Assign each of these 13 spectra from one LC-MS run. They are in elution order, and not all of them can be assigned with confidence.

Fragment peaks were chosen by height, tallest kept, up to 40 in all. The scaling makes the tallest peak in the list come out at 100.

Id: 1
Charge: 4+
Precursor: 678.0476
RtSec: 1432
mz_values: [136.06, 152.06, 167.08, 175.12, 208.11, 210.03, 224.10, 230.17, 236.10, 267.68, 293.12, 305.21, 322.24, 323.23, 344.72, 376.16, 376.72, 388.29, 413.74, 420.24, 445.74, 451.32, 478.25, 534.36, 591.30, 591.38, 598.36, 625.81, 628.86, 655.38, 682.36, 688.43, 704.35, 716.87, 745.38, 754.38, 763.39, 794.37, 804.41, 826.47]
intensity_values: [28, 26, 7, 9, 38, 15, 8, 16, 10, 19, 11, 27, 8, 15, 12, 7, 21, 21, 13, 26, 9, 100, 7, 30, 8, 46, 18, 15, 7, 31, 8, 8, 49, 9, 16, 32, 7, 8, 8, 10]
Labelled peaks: 305.21 (whole tag); 344.72 (y4-CH4SO(2+)); 376.72 (y4(2+)); 420.24 (b1); 451.32 (y1); 534.36 (y2-CH4SO); 591.30 (b9-H3PO4(2+)); 591.38 (y3-CH4SO); 598.36 (y2); 655.38 (y3); 688.43 (y4-CH4SO); 704.35 (b5-H3PO4); 763.39 (b13-H3PO4(2+))
Likeliest peptide: [+304.2071]-DGSGT[+79.9663]PSRHSLSGS[+79.9663]S[+79.9663]PGM[+15.9949]K[+304.2071]
Match probability: 35%
Also possible: [+304.2071]-DGSGT[+79.9663]PSRHSLS[+79.9663]GSS[+79.9663]PGM[+15.9949]K[+304.2071] (10%); [+304.2071]-DGSGT[+79.9663]PSRHS[+79.9663]LSGSS[+79.9663]PGM[+15.9949]K[+304.2071] (10%); [+304.2071]-DGS[+79.9663]GTPSRHSLSGS[+79.9663]S[+79.9663]PGM[+15.9949]K[+304.2071] (10%); something else (35%)

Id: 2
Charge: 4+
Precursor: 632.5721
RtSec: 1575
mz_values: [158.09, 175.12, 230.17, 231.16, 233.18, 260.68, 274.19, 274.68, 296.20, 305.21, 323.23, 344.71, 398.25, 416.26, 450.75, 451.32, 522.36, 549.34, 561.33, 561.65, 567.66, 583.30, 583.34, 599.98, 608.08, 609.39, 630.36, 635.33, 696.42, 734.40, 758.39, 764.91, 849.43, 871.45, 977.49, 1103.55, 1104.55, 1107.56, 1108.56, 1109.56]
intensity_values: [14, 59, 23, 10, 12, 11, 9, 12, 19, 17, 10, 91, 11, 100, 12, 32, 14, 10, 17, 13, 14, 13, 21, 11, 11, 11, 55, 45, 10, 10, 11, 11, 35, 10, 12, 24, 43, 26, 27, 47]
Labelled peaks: 231.16 (b1(2+)); 274.68 (b2(2+)); 305.21 (whole tag); 344.71 (b4-H3PO4(2+)); 450.75 (b6-H3PO4(2+)); 451.32 (y1); 522.36 (y2); 609.39 (y3); 696.42 (y4); 764.91 (y11(2+))
Likeliest peptide: [+304.2071]-RSAS[+79.9663]PDYNRTNSPSSAK[+304.2071] with an M+1 precursor
Match probability: 80%
Also possible: something else (20%)

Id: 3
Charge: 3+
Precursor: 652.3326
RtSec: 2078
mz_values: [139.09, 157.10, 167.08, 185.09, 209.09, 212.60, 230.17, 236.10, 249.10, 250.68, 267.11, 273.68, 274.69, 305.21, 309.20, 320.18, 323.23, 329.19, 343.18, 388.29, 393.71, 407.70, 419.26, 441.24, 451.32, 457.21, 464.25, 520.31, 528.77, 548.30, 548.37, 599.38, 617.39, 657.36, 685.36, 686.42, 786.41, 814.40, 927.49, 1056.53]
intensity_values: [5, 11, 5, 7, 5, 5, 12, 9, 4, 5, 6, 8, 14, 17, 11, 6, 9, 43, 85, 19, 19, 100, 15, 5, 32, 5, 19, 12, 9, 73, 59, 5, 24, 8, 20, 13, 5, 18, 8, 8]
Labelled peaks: 305.21 (whole tag); 528.77 (y9-H3PO4(2+)); 657.36 (b8(2+)); 1056.53 (y9-H3PO4)
Likeliest peptide: [+304.2071]-RPWGRPC[+57.0215]VQAS[+79.9663]TR
Match probability: 10%
Also possible: [+304.2071]-GALT[+79.9663]SITNLATS[+79.9663]LAR with an M+2 precursor (5%); [+304.2071]-GALT[+79.9663]SITNLAT[+79.9663]SLAR with an M+2 precursor (5%); something else (80%)

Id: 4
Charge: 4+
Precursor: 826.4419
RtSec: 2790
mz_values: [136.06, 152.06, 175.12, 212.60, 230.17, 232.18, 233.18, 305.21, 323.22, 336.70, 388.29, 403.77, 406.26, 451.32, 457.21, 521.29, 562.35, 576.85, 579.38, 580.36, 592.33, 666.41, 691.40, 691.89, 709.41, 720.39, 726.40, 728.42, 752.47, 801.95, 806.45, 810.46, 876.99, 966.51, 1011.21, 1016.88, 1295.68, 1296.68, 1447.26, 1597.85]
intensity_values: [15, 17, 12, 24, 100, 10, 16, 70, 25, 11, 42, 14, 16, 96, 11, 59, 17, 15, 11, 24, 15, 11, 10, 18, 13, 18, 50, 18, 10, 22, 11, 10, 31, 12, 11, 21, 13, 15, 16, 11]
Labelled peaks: 305.21 (whole tag); 406.26 (b1); 451.32 (y1); 521.29 (b2); 562.35 (y2-H2O); 576.85 (b5(2+)); 580.36 (y2); 592.33 (b3); 691.40 (y3-H2O); 691.89 (b7(2+)); 709.41 (y3); 720.39 (b4); 726.40 (b8-H3PO4(2+)); 728.42 (y7(2+)); 876.99 (y10(2+)); 966.51 (y5)
Likeliest peptide: [+304.2071]-TDAQK[+304.2071]TES[+79.9663]PAEGK[+304.2071]EQEEK[+304.2071] with an M+1 precursor
Match probability: 98%
Elemental formula: C113[13C]28H234N27[15N]8O51P
Calculated mass: 3300.7233 Da
Bonds covered: 12 of 17

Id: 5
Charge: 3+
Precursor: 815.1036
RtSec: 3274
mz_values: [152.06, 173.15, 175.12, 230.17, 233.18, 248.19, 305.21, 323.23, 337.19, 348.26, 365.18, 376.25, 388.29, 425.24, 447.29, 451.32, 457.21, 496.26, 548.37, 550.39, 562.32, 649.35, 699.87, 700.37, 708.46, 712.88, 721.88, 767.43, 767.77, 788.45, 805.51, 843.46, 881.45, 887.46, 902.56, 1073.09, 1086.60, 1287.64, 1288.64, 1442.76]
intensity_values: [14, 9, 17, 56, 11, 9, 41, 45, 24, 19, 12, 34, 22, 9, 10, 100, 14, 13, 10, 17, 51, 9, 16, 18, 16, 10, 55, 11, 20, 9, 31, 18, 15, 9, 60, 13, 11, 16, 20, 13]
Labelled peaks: 305.21 (whole tag); 348.26 (a1); 376.25 (b1); 447.29 (b2); 451.32 (y1); 496.26 (b7(2+)); 550.39 (y2); 562.32 (b3); 649.35 (b4); 708.46 (y4); 721.88 (b12-H3PO4(2+)); 805.51 (y5); 902.56 (y6); 1442.76 (b12-H3PO4)
Likeliest peptide: [+304.2071]-AADSGERPLATS[+79.9663]PPGTVK[+304.2071] with an M+1 precursor
Match probability: 90%
Also possible: [+304.2071]-AADSGERPLAT[+79.9663]SPPGTVK[+304.2071] with an M+1 precursor (10%)
Elemental formula: C90[13C]14H175N24[15N]4O36P
Calculated mass: 2441.2812 Da
Bonds covered: 10 of 17
Species: Mus musculus

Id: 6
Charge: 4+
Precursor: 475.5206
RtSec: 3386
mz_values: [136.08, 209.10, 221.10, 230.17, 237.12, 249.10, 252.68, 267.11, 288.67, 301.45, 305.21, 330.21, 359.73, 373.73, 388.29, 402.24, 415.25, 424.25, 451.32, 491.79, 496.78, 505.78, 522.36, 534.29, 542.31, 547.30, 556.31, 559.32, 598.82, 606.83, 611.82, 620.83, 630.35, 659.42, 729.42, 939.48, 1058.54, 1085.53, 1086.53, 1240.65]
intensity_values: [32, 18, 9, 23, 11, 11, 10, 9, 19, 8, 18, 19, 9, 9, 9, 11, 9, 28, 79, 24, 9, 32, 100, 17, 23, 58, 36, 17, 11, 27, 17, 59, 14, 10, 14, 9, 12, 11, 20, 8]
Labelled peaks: 136.08 (Y immonium); 209.10 (internal-HA); 249.10 (internal-EH-H2O); 267.11 (internal-EH); 288.67 (b2(2+)); 305.21 (whole tag); 330.21 (y3(2+)); 373.73 (b4(2+)); 415.25 (b5-H2O(2+)); 424.25 (b5(2+)); 451.32 (y1); 496.78 (b6-H2O(2+)); 505.78 (b6(2+)); 522.36 (y2); 547.30 (b7-H2O(2+)); 556.31 (b7(2+)); 559.32 (b2-NH3); 611.82 (b8-H2O(2+)); 620.83 (b8(2+)); 630.35 (b3-NH3); 659.42 (y3); 729.42 (b4-NH3); 1240.65 (b8)
Likeliest peptide: [+304.2071]-RDAVTYTEHAK[+304.2071]
Match probability: 99%
Elemental formula: C71[13C]14H137N19[15N]4O25
Calculated mass: 1898.0507 Da
Bonds covered: 8 of 10
Specificity: one end was not made by the enzyme

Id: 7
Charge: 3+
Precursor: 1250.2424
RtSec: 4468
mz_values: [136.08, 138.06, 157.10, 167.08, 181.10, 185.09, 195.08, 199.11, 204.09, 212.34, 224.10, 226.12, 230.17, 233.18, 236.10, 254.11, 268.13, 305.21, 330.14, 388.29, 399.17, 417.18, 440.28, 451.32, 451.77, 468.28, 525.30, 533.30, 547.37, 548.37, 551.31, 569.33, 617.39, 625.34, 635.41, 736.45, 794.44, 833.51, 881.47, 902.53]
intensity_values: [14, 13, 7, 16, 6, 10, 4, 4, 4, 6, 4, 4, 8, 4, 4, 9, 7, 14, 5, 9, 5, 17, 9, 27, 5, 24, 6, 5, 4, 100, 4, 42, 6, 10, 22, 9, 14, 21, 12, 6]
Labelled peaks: 136.08 (Y immonium); 157.10 (internal-SP-CO); 167.08 (internal-SP-H2O); 181.10 (internal-TP-H2O); 185.09 (internal-SP); 199.11 (internal-TP); 226.12 (internal-PQ); 305.21 (whole tag); 440.28 (a1); 451.32 (y1); 451.77 (y6-H3PO4(2+)); 468.28 (b1); 533.30 (y7-H3PO4(2+)); 548.37 (y2); 551.31 (b2-H2O); 569.33 (b2); 617.39 (y3-H2O); 625.34 (y9-H3PO4(2+)); 635.41 (y3); 736.45 (y4); 794.44 (b4); 833.51 (y5); 881.47 (b5); 902.53 (y6-H3PO4)
Likeliest peptide: [+304.2071]-YTPQSPTYTPSS[+79.9663]PSYSPSSPSYS[+79.9663]PTSPK[+304.2071] with an M+2 precursor
Match probability: 70%
Also possible: [+304.2071]-YTPQSPTYTPS[+79.9663]SPSYSPSSPSYS[+79.9663]PTSPK[+304.2071] with an M+2 precursor (15%)
Species: Mus musculus

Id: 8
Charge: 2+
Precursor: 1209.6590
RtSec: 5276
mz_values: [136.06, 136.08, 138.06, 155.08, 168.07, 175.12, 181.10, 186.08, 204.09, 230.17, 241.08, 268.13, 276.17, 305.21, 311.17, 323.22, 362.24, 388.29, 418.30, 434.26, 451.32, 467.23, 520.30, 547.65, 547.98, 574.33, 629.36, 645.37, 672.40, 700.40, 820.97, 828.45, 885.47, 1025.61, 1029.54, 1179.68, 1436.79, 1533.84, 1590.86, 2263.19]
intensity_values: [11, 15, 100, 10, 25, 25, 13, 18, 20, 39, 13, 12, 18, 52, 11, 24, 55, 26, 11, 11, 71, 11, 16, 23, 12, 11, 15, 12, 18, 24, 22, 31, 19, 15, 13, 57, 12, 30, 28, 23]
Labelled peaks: 175.12 (y1); 268.13 (internal-PP[+15.9949]G); 305.21 (whole tag); 362.24 (b1); 467.23 (internal-PP[+15.9949]GAQ); 574.33 (y6); 629.36 (b4); 645.37 (y7); 672.40 (a5); 700.40 (b5); 828.45 (b6); 885.47 (b7); 1025.61 (y11); 1179.68 (y13); 1436.79 (y16); 1533.84 (y17); 1590.86 (y18)
Likeliest peptide: [+304.2071]-GPP[+15.9949]GAQGPP[+15.9949]GSPGPLGIAGLTGAR
Match probability: 35%
Also possible: something else (65%)

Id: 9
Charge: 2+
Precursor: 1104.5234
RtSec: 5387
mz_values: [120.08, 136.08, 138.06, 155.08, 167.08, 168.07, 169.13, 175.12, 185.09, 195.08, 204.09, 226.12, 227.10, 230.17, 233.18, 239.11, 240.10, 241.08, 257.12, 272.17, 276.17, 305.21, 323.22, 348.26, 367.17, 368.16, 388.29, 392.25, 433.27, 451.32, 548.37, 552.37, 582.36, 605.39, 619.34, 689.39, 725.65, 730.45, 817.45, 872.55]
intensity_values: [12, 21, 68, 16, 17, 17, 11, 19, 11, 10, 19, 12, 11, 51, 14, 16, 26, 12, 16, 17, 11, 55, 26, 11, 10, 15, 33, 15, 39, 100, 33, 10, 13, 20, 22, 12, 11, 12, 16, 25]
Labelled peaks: 120.08 (F immonium); 305.21 (whole tag); 433.27 (b1); 451.32 (y1); 582.36 (y2); 619.34 (b3)
Likeliest peptide: [+304.2071]-QADLS[+79.9663]FSS[+79.9663]PVEMK[+304.2071] with an M+1 precursor
Match probability: 20%
Also possible: [+304.2071]-QADLSFS[+79.9663]S[+79.9663]PVEMK[+304.2071] with an M+1 precursor (5%); something else (75%)

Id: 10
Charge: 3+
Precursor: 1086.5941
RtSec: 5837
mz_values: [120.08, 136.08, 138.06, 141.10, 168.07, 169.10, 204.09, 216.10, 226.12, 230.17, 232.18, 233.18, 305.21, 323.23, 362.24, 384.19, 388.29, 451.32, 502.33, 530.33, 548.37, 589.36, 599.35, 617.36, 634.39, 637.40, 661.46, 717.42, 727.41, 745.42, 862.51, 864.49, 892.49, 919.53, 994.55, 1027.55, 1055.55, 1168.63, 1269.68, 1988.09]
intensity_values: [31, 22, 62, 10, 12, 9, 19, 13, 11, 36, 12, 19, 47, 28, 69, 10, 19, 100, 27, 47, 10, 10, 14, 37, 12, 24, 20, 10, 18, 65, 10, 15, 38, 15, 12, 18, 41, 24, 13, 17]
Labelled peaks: 120.08 (F immonium); 136.08 (Y immonium); 141.10 (internal-PA-CO); 169.10 (internal-PA); 216.10 (internal-SQ); 226.12 (internal-PQ); 305.21 (whole tag); 362.24 (b1); 384.19 (internal-PASQ); 451.32 (y1); 502.33 (a3); 530.33 (b3); 589.36 (a4); 599.35 (b4-H2O); 617.36 (b4); 637.40 (y2); 717.42 (a5); 727.41 (b5-H2O); 745.42 (b5); 862.51 (y4); 864.49 (a6); 892.49 (b6); 919.53 (y5); 1027.55 (a7); 1055.55 (b7); 1168.63 (b8); 1269.68 (b9)
Likeliest peptide: [+304.2071]-GPASQFYITPNTSLSPRQSGPQWK[+304.2071] with an M+2 precursor
Match probability: 85%
Also possible: something else (15%)
Elemental formula: C135[13C]14H229N35[15N]4O42
Calculated mass: 3254.7333 Da
Bonds covered: 12 of 23
Species: Mus musculus

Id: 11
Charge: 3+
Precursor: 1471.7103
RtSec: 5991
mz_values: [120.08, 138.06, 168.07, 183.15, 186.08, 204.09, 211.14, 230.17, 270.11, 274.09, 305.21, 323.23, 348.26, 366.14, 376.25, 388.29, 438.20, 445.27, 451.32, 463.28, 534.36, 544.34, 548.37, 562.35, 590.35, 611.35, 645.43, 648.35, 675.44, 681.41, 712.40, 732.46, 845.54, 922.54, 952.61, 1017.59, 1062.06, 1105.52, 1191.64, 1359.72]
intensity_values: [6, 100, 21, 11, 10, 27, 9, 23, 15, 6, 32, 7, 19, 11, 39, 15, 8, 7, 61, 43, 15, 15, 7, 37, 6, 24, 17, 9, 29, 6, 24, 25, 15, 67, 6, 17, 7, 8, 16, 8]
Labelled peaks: 183.15 (internal-PL-CO); 211.14 (internal-PL); 270.11 (internal-PGD); 305.21 (whole tag); 348.26 (a1); 376.25 (b1); 438.20 (internal-PAPGD); 445.27 (b2-H2O); 451.32 (y1); 463.28 (b2); 534.36 (a3); 544.34 (b3-H2O); 562.35 (b3); 611.35 (y2); 675.44 (b4); 712.40 (y3); 732.46 (b5); 845.54 (b6); 922.54 (y5); 1017.59 (b8); 1191.64 (y8); 1359.72 (y10)
Likeliest peptide: [+304.2071]-ASVLGLGDGEEAAPPLRS[+79.9663]DPEGGDS[+79.9663]PLPAPGDPLTC[+57.0215]K[+304.2071] with an M+2 precursor
Match probability: 90%
Elemental formula: C171[13C]14H300N44[15N]4O69P2S
Calculated mass: 4410.0989 Da
Bonds covered: 13 of 36
Species: Mus musculus

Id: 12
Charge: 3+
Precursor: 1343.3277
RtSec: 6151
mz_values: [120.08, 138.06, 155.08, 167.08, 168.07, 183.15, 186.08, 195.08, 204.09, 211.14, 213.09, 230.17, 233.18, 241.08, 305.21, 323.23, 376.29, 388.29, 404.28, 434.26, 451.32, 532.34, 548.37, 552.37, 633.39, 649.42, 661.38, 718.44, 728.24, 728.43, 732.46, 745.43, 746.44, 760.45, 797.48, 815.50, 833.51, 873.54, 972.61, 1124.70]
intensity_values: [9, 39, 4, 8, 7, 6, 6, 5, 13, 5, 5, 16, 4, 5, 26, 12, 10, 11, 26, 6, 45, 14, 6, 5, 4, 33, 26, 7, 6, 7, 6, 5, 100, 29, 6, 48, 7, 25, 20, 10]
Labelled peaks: 155.08 (internal-PG); 183.15 (internal-LP-CO); 211.14 (internal-LP); 305.21 (whole tag); 376.29 (a1); 404.28 (b1); 451.32 (y1); 532.34 (b2); 552.37 (y2); 633.39 (a3); 649.42 (y3); 661.38 (b3); 718.44 (y4-H3PO4); 732.46 (a4); 760.45 (b4); 815.50 (y5-H3PO4); 873.54 (b5); 972.61 (b6); 1124.70 (y8-H3PO4)
Likeliest peptide: [+304.2071]-VQEVLVS[+79.9663]AEEETEHPGNSATEALPLVPS[+79.9663]PTK[+304.2071] with an M+1 precursor
Match probability: 50%
Also possible: [+304.2071]-VQEVLVSAEEETEHPGNS[+79.9663]ATEALPLVPS[+79.9663]PTK[+304.2071] with an M+1 precursor (20%); [+304.2071]-VQEVLVSAEEET[+79.9663]EHPGNSATEALPLVPS[+79.9663]PTK[+304.2071] with an M+1 precursor (10%); [+304.2071]-VQEVLVSAEEETEHPGNSAT[+79.9663]EALPLVPS[+79.9663]PTK[+304.2071] with an M+1 precursor (10%)
Species: Mus musculus

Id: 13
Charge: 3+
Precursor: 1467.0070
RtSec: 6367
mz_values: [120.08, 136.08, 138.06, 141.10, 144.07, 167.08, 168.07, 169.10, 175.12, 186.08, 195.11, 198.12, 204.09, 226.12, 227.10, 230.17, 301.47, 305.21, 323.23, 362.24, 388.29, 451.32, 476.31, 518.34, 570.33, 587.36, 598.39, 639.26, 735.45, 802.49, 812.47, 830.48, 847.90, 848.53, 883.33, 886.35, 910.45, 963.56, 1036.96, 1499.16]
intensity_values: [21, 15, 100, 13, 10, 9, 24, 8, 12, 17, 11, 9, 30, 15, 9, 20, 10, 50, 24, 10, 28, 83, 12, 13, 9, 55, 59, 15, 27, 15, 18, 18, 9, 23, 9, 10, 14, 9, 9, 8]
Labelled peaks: 120.08 (F immonium); 136.08 (Y immonium); 141.10 (internal-PA-CO); 169.10 (internal-PA); 195.11 (internal-PP); 198.12 (internal-PQ-CO); 226.12 (internal-PQ); 305.21 (whole tag); 362.24 (b1); 451.32 (y1); 518.34 (b2); 587.36 (b3-H3PO4); 598.39 (y2); 639.26 (internal-PPAEED); 735.45 (y3); 812.47 (b5-H3PO4); 847.90 (b13-H3PO4(2+)); 848.53 (y4); 910.45 (b5); 963.56 (y5)
Likeliest peptide: [+304.2071]-GRS[+79.9663]PQPPAEEDEDDFDDTLVAIDTYNC[+57.0215]DLHFK[+304.2071] with an M+1 precursor
Match probability: 90%
Elemental formula: C175[13C]14H284N43[15N]4O69PS
Calculated mass: 4396.9968 Da
Bonds covered: 8 of 31
Species: Mus musculus

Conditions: Species sampled: Mus musculus. The sample: run type: fraction series; material: leukemia cells from xenograft; health: CRLF2-rearranged Ph-like B-cell acute lymphoblastic leukemia; treatment: ruxolitinib in vivo; extract: TiO2 phosphopeptide enrichment; mixed channels: ruxolitinib 0, 3, 7, 28, 56 days in two xenograft models; fraction: 19. Digestion of the proteins employed trypsin. Precursors were fragmented using HCD; instrument: Q Exactive HF.